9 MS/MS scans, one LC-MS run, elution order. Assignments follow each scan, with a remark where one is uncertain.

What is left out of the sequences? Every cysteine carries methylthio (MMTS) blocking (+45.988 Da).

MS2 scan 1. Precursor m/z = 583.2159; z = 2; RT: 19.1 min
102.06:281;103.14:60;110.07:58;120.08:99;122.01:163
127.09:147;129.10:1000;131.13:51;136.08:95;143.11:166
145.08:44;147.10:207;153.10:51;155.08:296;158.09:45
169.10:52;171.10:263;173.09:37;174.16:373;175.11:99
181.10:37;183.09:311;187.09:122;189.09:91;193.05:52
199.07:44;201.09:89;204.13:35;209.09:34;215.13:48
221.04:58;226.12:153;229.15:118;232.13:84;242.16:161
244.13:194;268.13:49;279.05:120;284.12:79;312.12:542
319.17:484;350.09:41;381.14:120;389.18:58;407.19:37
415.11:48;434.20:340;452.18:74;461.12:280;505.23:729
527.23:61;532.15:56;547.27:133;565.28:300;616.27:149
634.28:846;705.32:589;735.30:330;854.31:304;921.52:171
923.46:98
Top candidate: EAE[Dehydrated]CAEADSGR (85%)
Measured neutral mass: 1164.417 Da
Ions assigned:
| m/z | ion |
|---|---|
| 319.17 | y3 |
| 434.20 | y4 |
| 505.23 | y5 |
| 634.28 | y6 |
| 705.32 | y7 |
| 854.31 | y8 |
| 201.09 | b2 |
| 312.12 | b3 |
| 461.12 | b4 |
| 532.15 | b5 |
| 158.09 | y1-NH3 |
| 616.27 | y6-H2O |
| 102.06 | a1 |
| 173.09 | a2 |
| 284.12 | a3 |
| 193.05 | int(CA-CO) |
| 221.04 | int(CA) |
| 350.09 | int(CAE) |

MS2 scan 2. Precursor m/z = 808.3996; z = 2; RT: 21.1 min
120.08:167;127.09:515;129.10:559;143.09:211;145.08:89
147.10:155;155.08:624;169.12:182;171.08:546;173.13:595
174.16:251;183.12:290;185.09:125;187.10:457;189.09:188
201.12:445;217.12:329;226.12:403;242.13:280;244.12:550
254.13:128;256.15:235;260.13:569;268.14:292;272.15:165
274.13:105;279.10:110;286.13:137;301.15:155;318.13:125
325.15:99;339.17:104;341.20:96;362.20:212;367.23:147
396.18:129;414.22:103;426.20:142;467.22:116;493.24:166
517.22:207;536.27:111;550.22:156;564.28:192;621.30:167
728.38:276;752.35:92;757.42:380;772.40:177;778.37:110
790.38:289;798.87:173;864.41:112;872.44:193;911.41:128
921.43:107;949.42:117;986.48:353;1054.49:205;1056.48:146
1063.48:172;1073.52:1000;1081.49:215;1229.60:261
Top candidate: SLADGVSNDGPIQTNK (90%)
Measured neutral mass: 1614.785 Da
Ions assigned:
| m/z | ion |
|---|---|
| 362.20 | y3 |
| 757.42 | y7 |
| 872.44 | y8 |
| 986.48 | y9 |
| 1073.52 | y10 |
| 1229.60 | y12 |
| 201.12 | b2 |
| 129.10 | y1-H2O |
| 244.12 | y2-NH3 |
| 1056.48 | y10-NH3 |
| 426.20 | b5-H2O |
| 173.13 | a2 |
| 301.15 | int(VSN) |

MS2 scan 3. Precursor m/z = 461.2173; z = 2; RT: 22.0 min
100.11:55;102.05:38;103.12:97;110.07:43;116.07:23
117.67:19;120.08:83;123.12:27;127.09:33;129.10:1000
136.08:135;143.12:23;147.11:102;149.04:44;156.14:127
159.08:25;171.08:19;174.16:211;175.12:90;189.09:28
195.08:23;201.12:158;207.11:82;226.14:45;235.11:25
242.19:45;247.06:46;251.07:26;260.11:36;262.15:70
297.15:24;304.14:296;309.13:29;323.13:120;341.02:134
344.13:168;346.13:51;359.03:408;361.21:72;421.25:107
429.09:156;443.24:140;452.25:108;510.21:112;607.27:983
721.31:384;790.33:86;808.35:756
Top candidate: ISNPCVSR (99%)
Measured neutral mass: 920.420 Da
Ions assigned:
| m/z | ion |
|---|---|
| 175.12 | y1 |
| 262.15 | y2 |
| 510.21 | y4 |
| 607.27 | y5 |
| 304.14 | y5++ |
| 721.31 | y6 |
| 808.35 | y7 |
| 201.12 | b2 |
| 790.33 | y7-H2O |
| 297.15 | b3-H2O |
| 247.06 | int(PC) |
| 346.13 | int(PCV) |

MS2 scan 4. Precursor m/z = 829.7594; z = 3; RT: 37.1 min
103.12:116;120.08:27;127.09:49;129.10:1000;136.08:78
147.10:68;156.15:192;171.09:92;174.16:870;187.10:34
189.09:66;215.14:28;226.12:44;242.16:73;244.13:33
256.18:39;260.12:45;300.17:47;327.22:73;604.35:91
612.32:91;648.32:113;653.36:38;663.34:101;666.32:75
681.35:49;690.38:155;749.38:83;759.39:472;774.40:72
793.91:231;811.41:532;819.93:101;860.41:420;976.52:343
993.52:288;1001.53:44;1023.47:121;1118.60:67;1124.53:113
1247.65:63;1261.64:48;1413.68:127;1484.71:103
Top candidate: KLSTSSISNTVELTYPDEGTSVR isolated at M+3 (60%)
Measured neutral mass: 2486.256 Da (M+3 peak)
Ions assigned:
| m/z | ion |
|---|---|
| 860.41 | y8 |
| 1023.47 | y9 |
| 1124.53 | y10 |
| 1118.60 | b11 |
| 1247.65 | b12 |
| 256.18 | y2-H2O |
| 1001.53 | b10-H2O |
| 136.08 | imm. Y |

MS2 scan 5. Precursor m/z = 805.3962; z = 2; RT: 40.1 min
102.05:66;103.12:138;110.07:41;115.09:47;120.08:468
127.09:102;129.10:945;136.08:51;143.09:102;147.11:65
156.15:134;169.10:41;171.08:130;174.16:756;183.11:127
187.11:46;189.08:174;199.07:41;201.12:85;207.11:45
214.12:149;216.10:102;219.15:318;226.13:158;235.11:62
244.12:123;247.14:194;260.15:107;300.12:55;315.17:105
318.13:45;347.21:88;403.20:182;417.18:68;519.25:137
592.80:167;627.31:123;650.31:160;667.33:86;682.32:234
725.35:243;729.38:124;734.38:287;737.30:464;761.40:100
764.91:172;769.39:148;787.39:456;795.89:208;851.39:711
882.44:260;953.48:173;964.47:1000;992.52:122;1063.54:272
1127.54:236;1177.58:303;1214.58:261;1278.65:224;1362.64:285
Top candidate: FVFSSSATVYGDATR isolated at M+2 (99%)
Measured neutral mass: 1608.778 Da (M+2 peak)
Ions assigned:
| m/z | ion |
|---|---|
| 347.21 | y3 |
| 519.25 | y5 |
| 682.32 | y6 |
| 882.44 | y8 |
| 953.48 | y9 |
| 1127.54 | y11 |
| 1214.58 | y12 |
| 247.14 | b2 |
| 219.15 | a2 |
| 795.89 | parent-NH3++ |
| 120.08 | imm. F |
| 136.08 | imm. Y |

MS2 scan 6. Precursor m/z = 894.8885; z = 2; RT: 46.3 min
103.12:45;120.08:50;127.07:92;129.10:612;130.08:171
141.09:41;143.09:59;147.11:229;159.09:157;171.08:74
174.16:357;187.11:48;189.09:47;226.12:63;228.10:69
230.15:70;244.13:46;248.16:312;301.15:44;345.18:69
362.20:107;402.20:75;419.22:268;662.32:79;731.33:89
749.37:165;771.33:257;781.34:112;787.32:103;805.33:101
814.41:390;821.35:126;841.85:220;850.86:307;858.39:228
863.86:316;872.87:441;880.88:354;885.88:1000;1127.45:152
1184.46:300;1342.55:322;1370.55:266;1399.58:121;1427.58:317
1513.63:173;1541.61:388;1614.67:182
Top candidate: CASAGTQCLISGWGNTK (45%)
Measured neutral mass: 1787.762 Da
Ions assigned:
| m/z | ion |
|---|---|
| 147.11 | y1 |
| 248.16 | y2 |
| 362.20 | y3 |
| 419.22 | y4 |
| 662.32 | y6 |
| 749.37 | y7 |
| 1127.45 | b11 |
| 1184.46 | b12 |
| 1370.55 | b13 |
| 1427.58 | b14 |
| 1541.61 | b15 |
| 129.10 | y1-H2O |
| 230.15 | y2-H2O |
| 345.18 | y3-NH3 |
| 402.20 | y4-NH3 |
| 1342.55 | a13 |
| 885.88 | parent-H2O++ |
| 159.09 | imm. W |

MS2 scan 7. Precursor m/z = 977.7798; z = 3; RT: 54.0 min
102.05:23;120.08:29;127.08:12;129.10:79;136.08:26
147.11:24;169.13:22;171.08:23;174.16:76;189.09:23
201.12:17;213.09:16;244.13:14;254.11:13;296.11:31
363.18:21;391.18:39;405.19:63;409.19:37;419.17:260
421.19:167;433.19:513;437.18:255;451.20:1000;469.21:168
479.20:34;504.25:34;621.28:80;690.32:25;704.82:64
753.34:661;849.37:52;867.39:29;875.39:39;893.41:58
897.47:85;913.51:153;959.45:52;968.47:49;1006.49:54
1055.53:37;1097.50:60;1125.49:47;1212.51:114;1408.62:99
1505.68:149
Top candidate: LSEAGYSGQITTSEPPVSFENNPDLCK isolated at M+2 (90%)
Measured neutral mass: 2930.318 Da (M+2 peak)
Ions assigned:
| m/z | ion |
|---|---|
| 147.11 | y1 |
| 296.11 | y2 |
| 409.19 | y3 |
| 849.37 | y7 |
| 1125.49 | y9 |
| 1212.51 | y10 |
| 1408.62 | y12 |
| 704.82 | y12++ |
| 1505.68 | y13 |
| 753.34 | y13++ |
| 867.39 | y24+++ |
| 201.12 | b2 |
| 621.28 | b6 |
| 893.41 | b9 |
| 1006.49 | b10 |
| 129.10 | y1-H2O |
| 690.32 | b7-H2O |
| 875.39 | b9-H2O |
| 102.05 | imm. E |
| 120.08 | imm. F |
| 136.08 | imm. Y |

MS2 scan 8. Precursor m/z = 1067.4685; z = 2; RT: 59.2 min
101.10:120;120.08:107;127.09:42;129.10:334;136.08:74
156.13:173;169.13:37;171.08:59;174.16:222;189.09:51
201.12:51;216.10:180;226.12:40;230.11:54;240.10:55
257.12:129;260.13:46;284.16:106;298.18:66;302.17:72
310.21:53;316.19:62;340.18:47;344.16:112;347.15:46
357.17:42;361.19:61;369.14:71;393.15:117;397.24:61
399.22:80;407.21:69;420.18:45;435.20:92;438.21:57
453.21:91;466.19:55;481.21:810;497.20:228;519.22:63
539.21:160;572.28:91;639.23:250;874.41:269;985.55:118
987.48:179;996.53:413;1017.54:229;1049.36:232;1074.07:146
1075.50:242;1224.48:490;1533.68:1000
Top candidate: SQQQEPLVCPN[Deamidated]YQSYFR (40%); SQQQEPLVCPNYQ[Deamidated]SYFR (30%)
The site of the modification is ambiguous.
Measured neutral mass: 2132.922 Da
Ions assigned under the best match:
| m/z | ion |
|---|---|
| 572.28 | y4 |
| 1224.48 | y9 |
| 1533.68 | y12 |
| 216.10 | b2 |
| 344.16 | b3 |
| 310.21 | int(PLV) |
| 340.18 | int(EPL) |
| 120.08 | imm. F |
| 136.08 | imm. Y |

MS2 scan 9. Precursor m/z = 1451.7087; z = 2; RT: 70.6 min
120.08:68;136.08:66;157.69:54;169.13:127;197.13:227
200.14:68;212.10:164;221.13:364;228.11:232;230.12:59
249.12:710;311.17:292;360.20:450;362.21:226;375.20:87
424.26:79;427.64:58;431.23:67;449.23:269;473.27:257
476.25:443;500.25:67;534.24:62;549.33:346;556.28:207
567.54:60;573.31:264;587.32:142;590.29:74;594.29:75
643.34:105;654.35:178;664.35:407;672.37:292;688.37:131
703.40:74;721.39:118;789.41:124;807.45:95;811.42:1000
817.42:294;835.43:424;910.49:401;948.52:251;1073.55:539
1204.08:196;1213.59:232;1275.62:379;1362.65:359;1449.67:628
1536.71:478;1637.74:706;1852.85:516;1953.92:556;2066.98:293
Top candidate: TFINPVYLTSQTSSSSDYVFDTSLTK isolated at M+1 (99%)
Measured neutral mass: 2901.403 Da (M+1 peak)
Ions assigned:
| m/z | ion |
|---|---|
| 549.33 | y5 |
| 664.35 | y6 |
| 811.42 | y7 |
| 910.49 | y8 |
| 1073.55 | y9 |
| 1275.62 | y11 |
| 1362.65 | y12 |
| 1449.67 | y13 |
| 1536.71 | y14 |
| 1637.74 | y15 |
| 1852.85 | y17 |
| 1953.92 | y18 |
| 2066.98 | y19 |
| 1213.59 | y22++ |
| 249.12 | b2 |
| 362.21 | b3 |
| 476.25 | b4 |
| 573.31 | b5 |
| 672.37 | b6 |
| 835.43 | b7 |
| 948.52 | b8 |
| 556.28 | b5-NH3 |
| 654.35 | b6-H2O |
| 817.42 | b7-H2O |
| 221.13 | a2 |
| 169.13 | int(PV-CO) |
| 197.13 | int(PV) |
| 212.10 | int(NP) |
| 311.17 | int(NPV) |
| 375.20 | int(FIN) |
| 424.26 | int(INPV) |
| 120.08 | imm. F |
| 136.08 | imm. Y |

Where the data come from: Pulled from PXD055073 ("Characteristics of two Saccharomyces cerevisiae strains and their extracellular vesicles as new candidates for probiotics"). Material from Saccharomyces cerevisiae was analysed. The study compares the probiotic properties of two Saccharomyces cerevisiae strains with a commercial probiotic yeast (S. boulardii) and characterises their extracellular vesicles. The vesicles were isolated by multistep filtration and their protein cargo was profiled by LC-MS/MS to find extracellular vesicle marker proteins. Dried EV pellets were lysed in SDS/TCEP, alkylated with MMTS, processed by SP3 and digested with trypsin. Peptides ran on an Evosep One with an 88-min C18 gradient and an Orbitrap Exploris 480, positive-mode DDA with HCD. Experimental condition: material: extracellular vesicles. Enzyme used for proteolysis: trypsin.